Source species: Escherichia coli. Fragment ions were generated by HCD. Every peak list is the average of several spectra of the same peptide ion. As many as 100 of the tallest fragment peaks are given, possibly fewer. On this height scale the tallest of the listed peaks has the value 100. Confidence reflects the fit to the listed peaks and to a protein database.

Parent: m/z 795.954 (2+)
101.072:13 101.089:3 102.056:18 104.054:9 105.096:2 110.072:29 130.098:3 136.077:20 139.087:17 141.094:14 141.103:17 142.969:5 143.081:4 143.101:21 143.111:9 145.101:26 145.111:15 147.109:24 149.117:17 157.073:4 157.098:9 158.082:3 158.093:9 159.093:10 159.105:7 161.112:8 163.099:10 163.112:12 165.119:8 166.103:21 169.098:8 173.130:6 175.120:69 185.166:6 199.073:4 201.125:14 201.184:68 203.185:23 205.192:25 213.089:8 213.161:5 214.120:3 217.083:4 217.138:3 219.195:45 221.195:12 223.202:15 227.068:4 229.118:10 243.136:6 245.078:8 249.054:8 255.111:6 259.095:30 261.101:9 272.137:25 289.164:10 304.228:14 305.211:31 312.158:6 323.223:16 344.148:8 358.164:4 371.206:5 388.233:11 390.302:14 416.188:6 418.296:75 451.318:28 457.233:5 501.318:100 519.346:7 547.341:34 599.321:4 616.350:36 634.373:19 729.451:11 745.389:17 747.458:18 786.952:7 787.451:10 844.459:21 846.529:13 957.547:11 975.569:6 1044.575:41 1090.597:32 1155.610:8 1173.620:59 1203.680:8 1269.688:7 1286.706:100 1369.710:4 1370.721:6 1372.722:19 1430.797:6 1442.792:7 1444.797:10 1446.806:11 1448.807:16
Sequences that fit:
* (+304.21)-LESLVEDLVNR	99%
Modified residues: an iTRAQ 8-plex tag on the N-terminus; Elemental formula: C62[13C]7H119N18[15N]O23; Cleavages seen: 10 of 10; Source protein: Chaperone protein DnaK (dnaK, P0A6Y8); Location: 305-315; Taxon: Escherichia coli; Residues the ladder does not order: none
Fragment assignments: 501.318 y4; 418.296 b1; 175.120 y1; 1173.620 y10; 1044.575 y9; 616.350 y5; 547.341 b2; 1090.597 b7; 305.211 intact tag; 272.137 y2-NH3; 844.459 y7; 634.373 b3; 747.458 b4; 102.056 Imm-E; 745.389 y6; 390.302 a1; 201.125 internal SL; 846.529 b5; 957.547 y8; 388.233 y3; 729.451 b4-H2O; 229.118 internal VE; 787.451 precursor-NH3 2+; 289.164 y2; 158.093 y1-NH3; 1155.610 y10-H2O; 245.078 internal ED; 1203.680 b8; 344.148 internal VED; 519.346 a2; 786.952 precursor-H2O 2+; 975.569 b6; 173.130 internal SL-CO; 185.166 internal LV-CO; 457.233 internal LVED; 371.206 y3-NH3; 213.161 internal LV; 358.164 internal EDL; 227.068 internal ED-H2O; 599.321 y5-NH3; 217.083 internal ES; 199.073 internal ES-H2O; 214.120 internal VN